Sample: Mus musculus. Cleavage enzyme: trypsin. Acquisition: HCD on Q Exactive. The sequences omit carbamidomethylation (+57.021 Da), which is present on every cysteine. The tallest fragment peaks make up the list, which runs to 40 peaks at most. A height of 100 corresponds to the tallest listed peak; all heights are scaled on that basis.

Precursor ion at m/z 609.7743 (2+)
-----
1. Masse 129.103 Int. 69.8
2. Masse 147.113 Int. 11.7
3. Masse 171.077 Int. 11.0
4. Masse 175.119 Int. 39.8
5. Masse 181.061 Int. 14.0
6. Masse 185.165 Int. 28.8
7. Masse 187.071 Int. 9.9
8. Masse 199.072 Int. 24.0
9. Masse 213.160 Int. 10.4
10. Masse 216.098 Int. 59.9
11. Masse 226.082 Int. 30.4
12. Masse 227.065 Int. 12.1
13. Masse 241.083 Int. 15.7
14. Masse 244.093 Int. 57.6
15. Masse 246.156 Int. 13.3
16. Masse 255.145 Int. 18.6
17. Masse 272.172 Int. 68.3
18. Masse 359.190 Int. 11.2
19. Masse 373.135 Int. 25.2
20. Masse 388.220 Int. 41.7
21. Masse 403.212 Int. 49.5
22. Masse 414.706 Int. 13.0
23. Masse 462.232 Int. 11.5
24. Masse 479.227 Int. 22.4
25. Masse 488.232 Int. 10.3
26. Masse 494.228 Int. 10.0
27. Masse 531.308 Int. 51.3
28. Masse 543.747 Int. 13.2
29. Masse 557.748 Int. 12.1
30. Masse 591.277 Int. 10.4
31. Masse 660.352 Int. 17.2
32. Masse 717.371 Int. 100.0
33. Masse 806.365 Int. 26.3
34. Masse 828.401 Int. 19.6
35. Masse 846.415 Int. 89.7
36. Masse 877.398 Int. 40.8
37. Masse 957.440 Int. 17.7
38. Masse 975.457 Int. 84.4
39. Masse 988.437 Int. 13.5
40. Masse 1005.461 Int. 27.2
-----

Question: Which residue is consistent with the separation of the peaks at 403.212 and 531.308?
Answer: The gap equals 128.096 and corresponds to lysine (K), which has a residue mass of 128.095.

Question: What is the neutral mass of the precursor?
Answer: 1217.534 Da. Working: subtract the proton mass 1.00728 from the m/z, then multiply by 2.

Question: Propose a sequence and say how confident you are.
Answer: NEEEGEKMPR
Reliability: 99%

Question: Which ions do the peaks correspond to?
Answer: {"y1": 175.12, "internal EG": 187.07, "a2": 216.10, "b2-H2O": 226.08, "b2-NH3": 227.07, "b2": 244.09, "y2-NH3": 255.15, "y2": 272.17, "y6²⁺": 359.19, "b3": 373.14, "y3": 403.21, "y7-H2O²⁺": 414.71, "y8-H2O²⁺": 479.23, "y8²⁺": 488.23, "y4": 531.31, "y9-H2O²⁺": 543.75, "y5": 660.35, "y6": 717.37, "y7-H2O": 828.40, "y7": 846.42, "y8-H2O": 957.44, "y8": 975.46}

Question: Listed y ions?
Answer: y1, y2, y3, y4, y5, y6, y7 and y8.

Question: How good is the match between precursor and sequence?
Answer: The calculated value is m/z 609.7746, and the resulting error is -0.5 ppm.

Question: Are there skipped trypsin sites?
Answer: 1: after K7.